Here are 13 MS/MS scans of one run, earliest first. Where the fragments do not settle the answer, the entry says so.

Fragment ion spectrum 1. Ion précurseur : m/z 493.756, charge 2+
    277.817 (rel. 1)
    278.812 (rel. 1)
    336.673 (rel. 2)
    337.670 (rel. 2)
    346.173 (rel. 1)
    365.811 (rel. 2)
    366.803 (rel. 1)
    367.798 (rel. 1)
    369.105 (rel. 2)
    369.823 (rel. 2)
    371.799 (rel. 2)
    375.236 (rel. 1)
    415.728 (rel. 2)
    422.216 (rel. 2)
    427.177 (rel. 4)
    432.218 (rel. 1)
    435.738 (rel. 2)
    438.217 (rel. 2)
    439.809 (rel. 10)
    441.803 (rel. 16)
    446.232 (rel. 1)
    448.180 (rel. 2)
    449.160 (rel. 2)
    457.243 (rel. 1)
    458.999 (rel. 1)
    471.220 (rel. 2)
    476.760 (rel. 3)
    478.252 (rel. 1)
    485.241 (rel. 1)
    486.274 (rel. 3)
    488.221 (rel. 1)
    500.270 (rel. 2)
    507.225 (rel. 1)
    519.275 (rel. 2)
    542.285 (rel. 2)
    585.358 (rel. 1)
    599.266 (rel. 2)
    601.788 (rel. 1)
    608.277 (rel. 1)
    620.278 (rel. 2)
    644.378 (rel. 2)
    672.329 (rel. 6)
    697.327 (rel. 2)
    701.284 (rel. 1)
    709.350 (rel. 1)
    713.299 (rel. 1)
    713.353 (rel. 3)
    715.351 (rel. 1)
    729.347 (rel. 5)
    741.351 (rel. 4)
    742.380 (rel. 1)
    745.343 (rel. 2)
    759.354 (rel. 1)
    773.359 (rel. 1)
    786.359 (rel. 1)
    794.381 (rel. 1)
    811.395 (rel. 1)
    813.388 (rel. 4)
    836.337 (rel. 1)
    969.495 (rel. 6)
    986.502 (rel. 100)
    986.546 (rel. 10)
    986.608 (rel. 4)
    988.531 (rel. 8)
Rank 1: GRTPEAEAR
Certainty: good
Chemical formula: C39H67N15O15 | Protein: Bifunctional regulator KidO (kidO, A0A0H3CDS3) | Measured neutral mass: 985.497 Da
Annotated peaks:
  336.673 y_6^2+
  446.232 y_4
  485.241 p-NH3^2+
  672.329 y_6
  713.353 a_7
  741.351 b_7
  794.381 b_8-H2O
  986.502 p

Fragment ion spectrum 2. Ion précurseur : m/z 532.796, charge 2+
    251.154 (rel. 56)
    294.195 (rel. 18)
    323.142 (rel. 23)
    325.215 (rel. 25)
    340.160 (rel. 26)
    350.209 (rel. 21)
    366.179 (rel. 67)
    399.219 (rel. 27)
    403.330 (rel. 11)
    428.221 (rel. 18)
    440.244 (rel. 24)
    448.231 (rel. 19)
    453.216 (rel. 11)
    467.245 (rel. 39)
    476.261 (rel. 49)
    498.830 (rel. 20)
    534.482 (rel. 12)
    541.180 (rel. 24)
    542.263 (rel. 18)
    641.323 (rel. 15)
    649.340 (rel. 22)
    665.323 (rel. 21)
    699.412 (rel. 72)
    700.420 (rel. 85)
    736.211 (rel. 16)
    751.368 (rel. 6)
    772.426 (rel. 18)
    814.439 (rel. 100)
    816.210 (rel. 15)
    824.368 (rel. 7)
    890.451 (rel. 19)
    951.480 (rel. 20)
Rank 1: IHDPKVAER
Certainty: good
Chemical formula: C46H77N15O14 | Protein: 5-methyltetrahydropteroyltriglutamate--homocysteine methyltransferase (metE, Q9AAW1) | Measured neutral mass: 1063.577 Da
Annotated peaks:
  251.154 b_2
  350.209 y_6^2+
  366.179 b_3
  467.245 y_8-H2O^2+
  476.261 y_8^2+
  699.412 y_6
  814.439 y_7

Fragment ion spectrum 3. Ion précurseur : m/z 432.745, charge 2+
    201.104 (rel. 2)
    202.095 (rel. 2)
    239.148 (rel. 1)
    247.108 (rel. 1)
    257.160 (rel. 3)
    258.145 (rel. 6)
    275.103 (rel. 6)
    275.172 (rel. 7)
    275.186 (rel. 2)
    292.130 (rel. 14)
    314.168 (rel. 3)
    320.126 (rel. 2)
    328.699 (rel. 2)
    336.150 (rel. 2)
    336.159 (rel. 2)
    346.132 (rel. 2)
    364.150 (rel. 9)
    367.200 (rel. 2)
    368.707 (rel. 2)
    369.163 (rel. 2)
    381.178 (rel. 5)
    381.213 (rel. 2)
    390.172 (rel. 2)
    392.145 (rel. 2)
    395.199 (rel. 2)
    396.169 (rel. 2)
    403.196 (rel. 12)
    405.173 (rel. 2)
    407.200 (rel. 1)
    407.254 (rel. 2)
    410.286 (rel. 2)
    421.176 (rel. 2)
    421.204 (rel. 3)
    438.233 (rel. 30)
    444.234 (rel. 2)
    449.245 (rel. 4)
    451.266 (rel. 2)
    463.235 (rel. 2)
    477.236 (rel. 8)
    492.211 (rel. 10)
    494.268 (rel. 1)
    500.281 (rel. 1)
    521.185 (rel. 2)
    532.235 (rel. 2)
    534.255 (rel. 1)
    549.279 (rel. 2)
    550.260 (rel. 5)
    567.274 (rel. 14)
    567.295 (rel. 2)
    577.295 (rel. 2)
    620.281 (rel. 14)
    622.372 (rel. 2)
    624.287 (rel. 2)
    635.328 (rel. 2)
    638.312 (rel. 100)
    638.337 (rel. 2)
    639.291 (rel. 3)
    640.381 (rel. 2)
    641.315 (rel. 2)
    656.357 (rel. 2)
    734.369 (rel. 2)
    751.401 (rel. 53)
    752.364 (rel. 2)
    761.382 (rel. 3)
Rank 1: IIAEYQK
Certainty: firm
Chemical formula: C40H65N9O12 | Protein: Aldehyde dehydrogenase (CCNA_00424, A0A0H3C6U9) | Measured neutral mass: 863.475 Da
Annotated peaks:
  257.160 y_2-H2O
  258.145 y_2-NH3
  275.172 y_2
  292.130 internal YQ
  314.168 internal IAE
  364.150 internal AEY
  367.200 y_6-H2O^2+
  421.204 y_3-NH3
  438.233 y_3
  477.236 internal IAEY
  492.211 internal AEYQ
  567.274 y_4
  638.312 y_5
  734.369 y_6-NH3
  751.401 y_6

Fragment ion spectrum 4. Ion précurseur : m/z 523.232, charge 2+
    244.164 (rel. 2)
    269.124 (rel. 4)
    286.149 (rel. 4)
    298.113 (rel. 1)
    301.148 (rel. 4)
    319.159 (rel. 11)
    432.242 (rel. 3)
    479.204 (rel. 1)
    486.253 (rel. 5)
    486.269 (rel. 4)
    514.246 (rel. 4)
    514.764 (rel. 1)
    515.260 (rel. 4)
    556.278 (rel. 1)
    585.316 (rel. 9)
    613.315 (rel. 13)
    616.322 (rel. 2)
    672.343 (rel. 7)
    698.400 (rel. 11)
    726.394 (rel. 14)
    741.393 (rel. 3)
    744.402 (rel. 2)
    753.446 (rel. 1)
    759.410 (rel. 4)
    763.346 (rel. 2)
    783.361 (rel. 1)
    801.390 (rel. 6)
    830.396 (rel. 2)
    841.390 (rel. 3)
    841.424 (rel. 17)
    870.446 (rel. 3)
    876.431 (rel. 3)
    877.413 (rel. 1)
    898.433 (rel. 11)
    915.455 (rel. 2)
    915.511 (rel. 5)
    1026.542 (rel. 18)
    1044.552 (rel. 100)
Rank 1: DEEWNQPK
Certainty: good
Chemical formula: C45H64N12O17 | Protein: Tat pathway signal sequence domain protein (CCNA_03909, A0A0H3ID02) | Measured neutral mass: 1044.449 Da
Annotated peaks:
  244.164 y_2
  486.269 y_4
  672.343 y_5
  801.390 y_6

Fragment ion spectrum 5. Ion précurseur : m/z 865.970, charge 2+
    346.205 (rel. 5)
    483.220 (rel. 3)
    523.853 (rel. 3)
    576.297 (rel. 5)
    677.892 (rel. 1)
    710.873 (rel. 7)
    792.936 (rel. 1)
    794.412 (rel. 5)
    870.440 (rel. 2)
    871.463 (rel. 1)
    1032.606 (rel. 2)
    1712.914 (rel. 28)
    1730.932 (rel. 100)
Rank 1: QQAEEISKKLTEAGAK
Certainty: tentative
Measured neutral mass: 1729.925 Da
Annotated peaks:
  346.205 y_4
  576.297 y_6
  792.936 y_15-H2O^2+
  1032.606 y_10
  1730.932 p

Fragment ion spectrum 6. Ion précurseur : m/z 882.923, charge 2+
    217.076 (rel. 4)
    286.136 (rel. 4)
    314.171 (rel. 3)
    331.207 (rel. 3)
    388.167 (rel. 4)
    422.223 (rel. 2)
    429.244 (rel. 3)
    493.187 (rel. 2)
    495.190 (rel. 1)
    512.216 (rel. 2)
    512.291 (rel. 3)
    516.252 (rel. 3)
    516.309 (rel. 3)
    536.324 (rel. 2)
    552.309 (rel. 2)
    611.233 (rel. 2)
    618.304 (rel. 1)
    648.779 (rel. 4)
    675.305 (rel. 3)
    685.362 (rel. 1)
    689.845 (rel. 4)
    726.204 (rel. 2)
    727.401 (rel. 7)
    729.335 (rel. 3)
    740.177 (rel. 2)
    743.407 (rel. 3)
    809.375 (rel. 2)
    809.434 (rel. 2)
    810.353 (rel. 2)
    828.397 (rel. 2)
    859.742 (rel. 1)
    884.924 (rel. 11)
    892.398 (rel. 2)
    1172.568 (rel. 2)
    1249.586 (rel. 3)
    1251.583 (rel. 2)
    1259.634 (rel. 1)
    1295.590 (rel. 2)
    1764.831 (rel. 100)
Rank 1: MGAQKPLTFGPDEMSR
Certainty: tentative
Measured neutral mass: 1763.831 Da
Annotated peaks:
  388.167 b_4
  516.252 b_5
  809.434 b_8-H2O
  1249.586 y_11
  1764.831 p

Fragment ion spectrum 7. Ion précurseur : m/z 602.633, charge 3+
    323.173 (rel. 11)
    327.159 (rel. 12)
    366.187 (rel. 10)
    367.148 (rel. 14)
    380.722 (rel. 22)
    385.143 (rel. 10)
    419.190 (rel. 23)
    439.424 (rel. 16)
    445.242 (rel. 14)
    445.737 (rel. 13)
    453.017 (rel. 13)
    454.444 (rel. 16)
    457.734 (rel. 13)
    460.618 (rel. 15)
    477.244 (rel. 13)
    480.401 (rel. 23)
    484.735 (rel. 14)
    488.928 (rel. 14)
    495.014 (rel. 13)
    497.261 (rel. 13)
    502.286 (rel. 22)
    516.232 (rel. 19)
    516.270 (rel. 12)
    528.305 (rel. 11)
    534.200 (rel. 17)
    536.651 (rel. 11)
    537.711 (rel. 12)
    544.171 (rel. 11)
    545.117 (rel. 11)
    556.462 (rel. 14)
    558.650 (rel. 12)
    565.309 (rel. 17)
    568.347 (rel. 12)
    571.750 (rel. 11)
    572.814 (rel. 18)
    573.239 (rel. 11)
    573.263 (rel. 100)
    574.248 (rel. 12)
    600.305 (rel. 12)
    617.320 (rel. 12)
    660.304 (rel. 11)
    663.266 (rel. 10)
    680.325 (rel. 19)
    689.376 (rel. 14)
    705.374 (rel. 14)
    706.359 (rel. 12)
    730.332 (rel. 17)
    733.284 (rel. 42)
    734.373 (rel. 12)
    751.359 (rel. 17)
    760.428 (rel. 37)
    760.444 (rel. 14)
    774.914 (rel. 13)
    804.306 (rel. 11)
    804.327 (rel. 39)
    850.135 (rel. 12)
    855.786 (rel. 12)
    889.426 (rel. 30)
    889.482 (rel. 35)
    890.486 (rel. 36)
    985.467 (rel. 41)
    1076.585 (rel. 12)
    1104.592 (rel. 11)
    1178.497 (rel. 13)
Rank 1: ALHLEPVEIAC(+57.02)GPEDR
Certainty: good
Chemical formula: C77H124N22O26S | Protein: Aminotransferase (CCNA_02539, A0A0H3CCD5) | Measured neutral mass: 1804.877 Da
Annotated peaks:
  367.148 y_6^2+
  380.722 b_7^2+
  419.190 y_3
  445.242 b_8^2+
  477.244 internal HLEP
  516.232 y_4
  528.305 b_10-H2O^2+
  573.263 y_5
  617.320 b_11^2+
  733.284 y_6
  760.428 b_7
  804.327 y_7
  889.482 b_8
  890.486 b_8 13C

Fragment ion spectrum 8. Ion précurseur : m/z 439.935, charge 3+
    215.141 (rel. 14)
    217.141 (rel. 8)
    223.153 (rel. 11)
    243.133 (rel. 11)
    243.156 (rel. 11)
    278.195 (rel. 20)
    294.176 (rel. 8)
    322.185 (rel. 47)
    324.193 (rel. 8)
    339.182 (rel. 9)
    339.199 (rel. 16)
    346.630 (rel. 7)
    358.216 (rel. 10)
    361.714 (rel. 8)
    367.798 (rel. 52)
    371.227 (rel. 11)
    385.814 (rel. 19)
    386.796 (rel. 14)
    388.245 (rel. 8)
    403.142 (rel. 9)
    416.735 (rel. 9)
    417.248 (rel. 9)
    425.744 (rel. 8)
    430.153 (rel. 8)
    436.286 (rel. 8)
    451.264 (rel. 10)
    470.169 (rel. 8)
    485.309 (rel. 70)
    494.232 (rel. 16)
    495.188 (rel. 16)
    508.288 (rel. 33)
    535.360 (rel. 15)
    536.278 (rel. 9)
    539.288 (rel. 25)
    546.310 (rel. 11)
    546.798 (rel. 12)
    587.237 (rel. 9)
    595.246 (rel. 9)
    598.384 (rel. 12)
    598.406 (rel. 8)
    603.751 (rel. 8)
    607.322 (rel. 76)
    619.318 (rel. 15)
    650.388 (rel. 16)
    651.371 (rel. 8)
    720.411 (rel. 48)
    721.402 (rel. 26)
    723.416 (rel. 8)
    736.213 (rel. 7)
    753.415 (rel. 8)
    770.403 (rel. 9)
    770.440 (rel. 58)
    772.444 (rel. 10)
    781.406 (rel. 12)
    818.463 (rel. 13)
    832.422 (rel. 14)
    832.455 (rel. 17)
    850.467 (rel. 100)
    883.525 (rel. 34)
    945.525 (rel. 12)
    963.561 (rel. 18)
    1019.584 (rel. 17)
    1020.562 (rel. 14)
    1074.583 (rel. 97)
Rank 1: LLAHIGDIPQLK
Certainty: good
Chemical formula: C61H104N16O16 | Protein: DNA polymerase I (polA, A0A0H3CCK5) | Measured neutral mass: 1316.783 Da
Annotated peaks:
  243.156 y_4^2+
  322.185 internal LAH
  371.227 y_3-NH3
  417.248 b_8^2+
  485.309 y_4
  546.310 y_10^2+
  598.384 y_5
  720.411 b_7
  753.415 y_7-NH3
  770.440 y_7
  883.525 y_8
  1074.583 y_10-NH3

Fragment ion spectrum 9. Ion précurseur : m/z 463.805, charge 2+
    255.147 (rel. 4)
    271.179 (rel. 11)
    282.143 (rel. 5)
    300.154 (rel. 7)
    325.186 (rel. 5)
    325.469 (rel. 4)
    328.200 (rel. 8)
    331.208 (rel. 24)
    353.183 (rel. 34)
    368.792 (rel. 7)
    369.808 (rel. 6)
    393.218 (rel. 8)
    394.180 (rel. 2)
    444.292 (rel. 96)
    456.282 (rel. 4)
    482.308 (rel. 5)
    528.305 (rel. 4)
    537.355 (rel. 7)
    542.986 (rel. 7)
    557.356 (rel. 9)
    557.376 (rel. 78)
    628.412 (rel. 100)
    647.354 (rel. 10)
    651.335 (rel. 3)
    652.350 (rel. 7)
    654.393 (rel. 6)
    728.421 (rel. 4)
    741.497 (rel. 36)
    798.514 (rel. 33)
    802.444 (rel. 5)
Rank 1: KGIALTPVK
Certainty: firm
Chemical formula: C43H79N11O11 | Protein: Xanthine dehydrogenase large subunit (CCNA_02701, A0A0H3CAI4) | Measured neutral mass: 925.595 Da
Annotated peaks:
  557.356 y_5
  628.412 y_6
  741.497 y_7
  798.514 y_8

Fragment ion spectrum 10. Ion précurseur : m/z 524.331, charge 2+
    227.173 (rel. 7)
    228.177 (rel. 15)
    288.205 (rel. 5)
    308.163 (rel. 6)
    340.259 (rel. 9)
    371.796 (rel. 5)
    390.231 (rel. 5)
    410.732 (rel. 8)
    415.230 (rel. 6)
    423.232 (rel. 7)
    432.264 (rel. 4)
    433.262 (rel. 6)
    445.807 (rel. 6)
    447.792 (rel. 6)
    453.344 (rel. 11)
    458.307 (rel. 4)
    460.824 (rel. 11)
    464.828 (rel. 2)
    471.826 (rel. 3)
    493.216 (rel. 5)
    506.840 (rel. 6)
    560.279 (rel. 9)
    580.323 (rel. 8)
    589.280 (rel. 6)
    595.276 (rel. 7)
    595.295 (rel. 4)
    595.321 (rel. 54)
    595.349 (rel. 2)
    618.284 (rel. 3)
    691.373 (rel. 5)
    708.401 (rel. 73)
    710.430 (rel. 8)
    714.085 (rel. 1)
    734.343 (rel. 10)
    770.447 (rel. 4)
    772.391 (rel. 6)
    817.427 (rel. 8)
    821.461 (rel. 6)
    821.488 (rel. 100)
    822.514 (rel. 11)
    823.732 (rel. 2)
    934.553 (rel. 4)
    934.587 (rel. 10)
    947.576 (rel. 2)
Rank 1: ILLLYGSLR
Certainty: firm
Chemical formula: C50H86N12O12 | Protein: NADPH-dependent FMN reductase ArsH (CCNA_01574, A0A0H3C6Z4) | Measured neutral mass: 1046.647 Da
Annotated peaks:
  227.173 b_2
  288.205 y_2
  340.259 b_3
  415.230 y_4-NH3
  432.264 y_4
  453.344 b_4
  595.321 y_5
  691.373 y_6-NH3
  708.401 y_6
  821.488 y_7
  934.587 y_8

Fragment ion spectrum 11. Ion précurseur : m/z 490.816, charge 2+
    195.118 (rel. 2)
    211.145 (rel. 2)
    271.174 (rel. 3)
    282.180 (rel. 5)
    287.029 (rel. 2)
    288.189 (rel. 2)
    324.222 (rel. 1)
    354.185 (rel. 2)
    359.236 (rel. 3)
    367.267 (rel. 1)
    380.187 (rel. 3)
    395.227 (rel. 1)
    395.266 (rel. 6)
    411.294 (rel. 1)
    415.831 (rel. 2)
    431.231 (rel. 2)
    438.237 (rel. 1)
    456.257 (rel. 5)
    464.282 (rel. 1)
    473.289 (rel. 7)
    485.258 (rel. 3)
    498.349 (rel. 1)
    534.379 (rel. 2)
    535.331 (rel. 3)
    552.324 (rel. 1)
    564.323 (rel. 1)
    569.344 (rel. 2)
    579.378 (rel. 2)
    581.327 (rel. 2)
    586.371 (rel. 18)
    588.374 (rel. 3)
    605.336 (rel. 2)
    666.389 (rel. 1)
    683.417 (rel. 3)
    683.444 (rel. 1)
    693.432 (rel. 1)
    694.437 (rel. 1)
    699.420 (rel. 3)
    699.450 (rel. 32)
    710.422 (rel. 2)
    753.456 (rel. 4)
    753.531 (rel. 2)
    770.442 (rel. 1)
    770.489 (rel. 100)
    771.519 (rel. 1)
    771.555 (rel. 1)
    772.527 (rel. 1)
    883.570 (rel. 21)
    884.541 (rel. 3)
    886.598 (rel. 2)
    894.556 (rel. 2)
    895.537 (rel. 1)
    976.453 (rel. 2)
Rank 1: PIALLNALR
Certainty: good
Chemical formula: C45H81N13O11 | Measured neutral mass: 979.617 Da
Annotated peaks:
  211.145 b_2
  271.174 y_2-NH3
  282.180 b_3
  359.236 y_3
  395.266 b_4
  456.257 y_4-NH3
  473.289 y_4
  569.344 y_5-NH3
  586.371 y_5
  693.432 b_7
  699.450 y_6
  753.456 y_7-NH3
  770.489 y_7
  883.570 y_8

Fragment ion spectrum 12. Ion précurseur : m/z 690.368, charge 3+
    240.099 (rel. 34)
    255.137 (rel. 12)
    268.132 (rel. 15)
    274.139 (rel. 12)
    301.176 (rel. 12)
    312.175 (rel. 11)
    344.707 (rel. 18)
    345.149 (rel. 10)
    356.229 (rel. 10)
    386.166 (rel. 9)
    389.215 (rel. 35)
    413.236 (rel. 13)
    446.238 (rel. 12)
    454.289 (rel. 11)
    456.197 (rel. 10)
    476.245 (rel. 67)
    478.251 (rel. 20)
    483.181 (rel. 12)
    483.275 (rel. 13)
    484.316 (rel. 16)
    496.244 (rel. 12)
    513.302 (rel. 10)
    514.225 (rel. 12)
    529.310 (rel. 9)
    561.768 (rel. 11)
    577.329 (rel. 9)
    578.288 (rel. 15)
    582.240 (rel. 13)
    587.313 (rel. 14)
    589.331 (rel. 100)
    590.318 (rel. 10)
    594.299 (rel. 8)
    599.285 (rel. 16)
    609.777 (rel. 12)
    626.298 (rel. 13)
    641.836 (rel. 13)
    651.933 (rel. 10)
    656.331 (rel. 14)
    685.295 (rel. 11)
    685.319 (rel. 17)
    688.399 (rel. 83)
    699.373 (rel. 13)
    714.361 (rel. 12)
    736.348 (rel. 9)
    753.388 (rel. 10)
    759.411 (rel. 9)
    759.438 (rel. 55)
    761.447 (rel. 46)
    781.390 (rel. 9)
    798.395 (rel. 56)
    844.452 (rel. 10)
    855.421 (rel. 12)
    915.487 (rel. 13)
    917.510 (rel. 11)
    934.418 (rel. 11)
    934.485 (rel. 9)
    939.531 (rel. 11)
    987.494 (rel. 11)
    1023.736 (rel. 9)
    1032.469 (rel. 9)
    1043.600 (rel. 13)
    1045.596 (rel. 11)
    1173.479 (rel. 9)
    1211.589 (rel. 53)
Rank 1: ALAGAADDLVEQGVAVISVDR
Certainty: good
Chemical formula: C88H149N25O32 | Protein: Inositol ABC transporter, periplasmic inositol-binding protein IbpA (ibpA, A0A0H3C834) | Measured neutral mass: 2068.082 Da
Annotated peaks:
  344.707 y_6^2+
  389.215 y_3
  476.245 y_4
  589.331 y_5
  685.319 b_8
  688.399 y_6
  759.438 y_7
  798.395 b_9
  934.485 y_19-NH3^2+
  1043.600 y_10
  1211.589 b_13

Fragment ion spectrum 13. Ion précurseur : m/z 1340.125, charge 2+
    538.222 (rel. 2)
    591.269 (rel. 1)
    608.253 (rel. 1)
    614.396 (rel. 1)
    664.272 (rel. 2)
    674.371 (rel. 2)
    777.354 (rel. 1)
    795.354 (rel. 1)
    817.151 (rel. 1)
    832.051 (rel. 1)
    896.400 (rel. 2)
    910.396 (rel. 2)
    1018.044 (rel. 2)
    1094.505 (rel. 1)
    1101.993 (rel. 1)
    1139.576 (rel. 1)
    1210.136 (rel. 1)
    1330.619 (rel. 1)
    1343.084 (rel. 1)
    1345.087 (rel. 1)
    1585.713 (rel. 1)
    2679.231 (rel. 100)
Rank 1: WEYQGVFAITETWTATFGAESER
Certainty: good
Chemical formula: C123H171N29O39 | Protein: Vitamin B12 receptor (CCNA_01826, A0A0H3C7I0) | Measured neutral mass: 2678.235 Da
Annotated peaks:
  591.269 y_5
  664.272 b_5
  777.354 y_7-H2O
  795.354 y_7
  896.400 y_8
  910.396 b_7
  1094.505 b_9
  1585.713 y_14

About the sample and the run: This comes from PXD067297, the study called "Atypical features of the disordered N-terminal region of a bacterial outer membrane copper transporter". The sample derives from Caulobacter vibrioides NA1000. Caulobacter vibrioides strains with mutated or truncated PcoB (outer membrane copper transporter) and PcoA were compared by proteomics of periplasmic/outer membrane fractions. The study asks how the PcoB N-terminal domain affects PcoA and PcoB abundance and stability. Experimental condition: strain: NA1000; medium: PYE. Digestion protease: trypsin. The instrument in this experiment was timsTOF Pro.